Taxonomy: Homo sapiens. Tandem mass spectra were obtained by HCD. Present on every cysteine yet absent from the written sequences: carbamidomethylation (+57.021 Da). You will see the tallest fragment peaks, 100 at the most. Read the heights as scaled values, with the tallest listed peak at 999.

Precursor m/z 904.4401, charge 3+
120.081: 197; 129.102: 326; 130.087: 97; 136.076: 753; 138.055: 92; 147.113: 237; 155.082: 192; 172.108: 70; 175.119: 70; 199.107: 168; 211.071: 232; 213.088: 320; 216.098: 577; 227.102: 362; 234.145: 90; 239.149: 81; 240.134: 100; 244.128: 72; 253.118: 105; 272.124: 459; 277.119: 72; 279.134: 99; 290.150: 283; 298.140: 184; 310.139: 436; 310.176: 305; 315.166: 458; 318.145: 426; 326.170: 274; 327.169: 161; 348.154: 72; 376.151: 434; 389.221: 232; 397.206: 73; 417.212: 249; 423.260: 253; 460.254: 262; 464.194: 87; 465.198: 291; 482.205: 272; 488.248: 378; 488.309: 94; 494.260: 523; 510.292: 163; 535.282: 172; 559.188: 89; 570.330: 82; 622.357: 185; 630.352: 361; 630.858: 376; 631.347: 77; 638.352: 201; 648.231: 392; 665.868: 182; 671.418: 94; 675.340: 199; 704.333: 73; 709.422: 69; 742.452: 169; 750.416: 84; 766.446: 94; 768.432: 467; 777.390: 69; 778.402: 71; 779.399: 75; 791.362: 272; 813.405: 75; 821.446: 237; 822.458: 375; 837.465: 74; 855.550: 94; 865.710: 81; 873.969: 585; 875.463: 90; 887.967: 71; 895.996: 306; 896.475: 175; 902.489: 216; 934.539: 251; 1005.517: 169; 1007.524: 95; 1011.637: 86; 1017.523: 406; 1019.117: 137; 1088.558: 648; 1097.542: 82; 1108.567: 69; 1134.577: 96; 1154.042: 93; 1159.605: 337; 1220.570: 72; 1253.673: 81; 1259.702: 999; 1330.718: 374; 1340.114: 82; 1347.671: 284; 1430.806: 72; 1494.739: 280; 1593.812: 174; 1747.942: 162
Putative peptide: [Acetyl]-DVMSTACGTPGYVAPEVLAQKPYSK (confidence 90%)
Mods: acetylation on the N-terminus
Theoretical neutral mass: 2710.2982 Da
Mass error: +0.1 ppm
Share of listed intensity explained: 37%
Bond coverage: 11 of 24
Protein: Calcium/calmodulin-dependent protein kinase type 1D (CAMK1D, Q8IU85)
Protein positions: 176-200
Neutral mass: 2710.298 Da
Annotated peaks:
129.102 y1-H2O
130.087 y1-NH3
136.076 imm. Y
147.113 y1
199.107 y3^2+
234.145 y2
298.140 internal APE
318.145 internal PGY
326.170 internal PEV
348.154 internal PYS
389.221 internal KPY
397.206 y3
417.212 internal PGYV
488.248 internal PGYVA
494.260 y4
510.292 internal PEVLA
622.357 y5
630.352 y11^2+
630.858 y11^2+ isotope
638.352 internal PEVLAQ
665.868 y12^2+
750.416 y6
821.446 y7
873.969 y16^2+
934.539 y8
1259.702 y11
1330.718 y12